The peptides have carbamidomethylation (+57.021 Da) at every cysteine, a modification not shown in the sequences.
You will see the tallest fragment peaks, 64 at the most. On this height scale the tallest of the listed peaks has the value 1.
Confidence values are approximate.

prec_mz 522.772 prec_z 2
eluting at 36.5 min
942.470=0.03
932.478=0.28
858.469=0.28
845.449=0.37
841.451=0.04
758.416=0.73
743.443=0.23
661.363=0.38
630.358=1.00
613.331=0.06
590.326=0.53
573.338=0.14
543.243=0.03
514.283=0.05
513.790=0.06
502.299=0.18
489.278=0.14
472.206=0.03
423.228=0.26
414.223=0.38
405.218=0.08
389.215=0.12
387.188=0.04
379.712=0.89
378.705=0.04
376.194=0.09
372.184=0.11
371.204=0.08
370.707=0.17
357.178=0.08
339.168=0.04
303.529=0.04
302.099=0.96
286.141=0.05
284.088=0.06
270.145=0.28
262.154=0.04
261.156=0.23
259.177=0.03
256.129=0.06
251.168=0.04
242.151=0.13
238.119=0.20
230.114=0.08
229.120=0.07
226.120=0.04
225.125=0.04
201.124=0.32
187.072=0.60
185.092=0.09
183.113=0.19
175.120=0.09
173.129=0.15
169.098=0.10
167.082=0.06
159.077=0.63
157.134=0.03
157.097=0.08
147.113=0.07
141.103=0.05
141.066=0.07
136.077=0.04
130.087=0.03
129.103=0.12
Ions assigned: y(6)+ 630.358; b(3)+ 302.099; a(2)+ 159.077; b(2)+ 187.072; y(8)+ 858.469; y(2)+ 261.156; y(7)+ 743.443; y(4)+ 502.299; y(5)+ 573.338; internal LGA 242.151; y(3)+ 389.215; y(1)-H2O+ 129.103; internal ADLG 357.178; y(3)-H2O+ 371.204; y(1)+ 147.113; b(3)-H2O+ 284.088; y(6)-NH3+ 613.331; internal DLG 286.141; y(8)-NH3+ 841.451; b(6)+ 543.243; b(5)+ 472.206; y(1)-NH3+ 130.087
Match: DADLGALQNK
Confidence in the match: 99%
PTMs: none | Formula: C43H73N13O17 | Backbone bonds with an ion: 8 of 9 | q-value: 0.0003 | Source protein: Ketol-acid reductoisomerase (NADP(+)) (ilvC, A0ABT6TK08) | Residues: 10-19 | Precursor neutral mass: 1043.529 Da | Stretches of unproven order: D1-A2
Likely interfering peptide: LSSPATLNSR (2+, m/z 523.29): y(1)+ 175.120; b(2)+ 201.124; y(3)+ 376.194; y(4)+ 489.278; y(5)+ 590.326; y(6)+ 661.363; y(7)+ 758.416; y(8)+ 845.449; y(9)+ 932.478

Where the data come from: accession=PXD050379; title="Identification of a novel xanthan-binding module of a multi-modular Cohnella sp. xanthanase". Species of origin: Cohnella sp. Experimental condition: strain: 56 VKM B-36720; genome: JAZDQE000000000; material: culture supernatant (secretome); extract: in-gel tryptic digest. Protein digestion was performed with trypsin. Instrument used: Q Exactive HF. Fragmentation used: HCD.